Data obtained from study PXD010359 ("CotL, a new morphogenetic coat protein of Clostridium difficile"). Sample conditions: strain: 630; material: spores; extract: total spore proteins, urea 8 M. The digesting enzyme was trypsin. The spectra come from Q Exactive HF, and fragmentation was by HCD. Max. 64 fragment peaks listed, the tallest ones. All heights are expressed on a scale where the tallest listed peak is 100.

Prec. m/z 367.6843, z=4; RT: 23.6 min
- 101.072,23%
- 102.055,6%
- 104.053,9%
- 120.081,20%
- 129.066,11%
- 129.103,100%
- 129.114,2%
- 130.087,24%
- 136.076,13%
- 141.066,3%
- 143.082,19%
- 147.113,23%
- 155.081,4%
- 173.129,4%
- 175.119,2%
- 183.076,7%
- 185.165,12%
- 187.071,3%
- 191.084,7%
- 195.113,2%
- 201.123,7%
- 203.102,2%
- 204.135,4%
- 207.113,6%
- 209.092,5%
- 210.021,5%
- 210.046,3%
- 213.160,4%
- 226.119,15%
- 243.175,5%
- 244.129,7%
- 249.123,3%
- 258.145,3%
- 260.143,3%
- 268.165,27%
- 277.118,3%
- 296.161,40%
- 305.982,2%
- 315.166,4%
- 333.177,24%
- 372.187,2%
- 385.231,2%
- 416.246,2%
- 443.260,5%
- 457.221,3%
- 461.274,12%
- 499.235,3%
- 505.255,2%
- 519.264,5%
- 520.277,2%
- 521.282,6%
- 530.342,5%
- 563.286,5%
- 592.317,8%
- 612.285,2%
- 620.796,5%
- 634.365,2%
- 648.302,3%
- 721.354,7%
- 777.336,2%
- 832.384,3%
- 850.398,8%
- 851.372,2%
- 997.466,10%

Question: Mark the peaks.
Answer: 101.072 [int GA-28], 102.055 [imm. E], 104.053 [imm. M], 120.081 [imm. F], 129.066 [int GA], 129.103 [a2], 130.087 [y1-17], 147.113 [y1], 187.071 [int AD], 244.129 [int DK], 249.123 [int FE-28], 258.145 [y2-18], 260.143 [int MK], 277.118 [int FE], 315.166 [y3-18], 333.177 [y3], 372.187 [int GADK], 443.260 [y4-18], 461.274 [y4], 499.235 [y8(2+)], 563.286 [y9(2+)], 592.317 [y5], 612.285 [y10-17(2+)], 620.796 [y10(2+)], 721.354 [y6], 832.384 [y7-18], 850.398 [y7], 997.466 [y8]

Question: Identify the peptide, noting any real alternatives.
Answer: VGADKFEEMKGEK
Estimated confidence: almost certain

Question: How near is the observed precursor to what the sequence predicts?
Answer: The error is +0.4 ppm, given a calculated m/z of 367.6842.

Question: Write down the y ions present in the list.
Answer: y1, y3, y4, y5, y6, y7, y8, y9 and y10.

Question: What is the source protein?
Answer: Rubrerythrin (Rr) (CD630_14740, Q18BZ4), residues 27 to 39.

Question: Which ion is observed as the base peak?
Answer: Peak at m/z 129.103, assigned a2: the first 2 residues (VG), charge 1+, minus CO.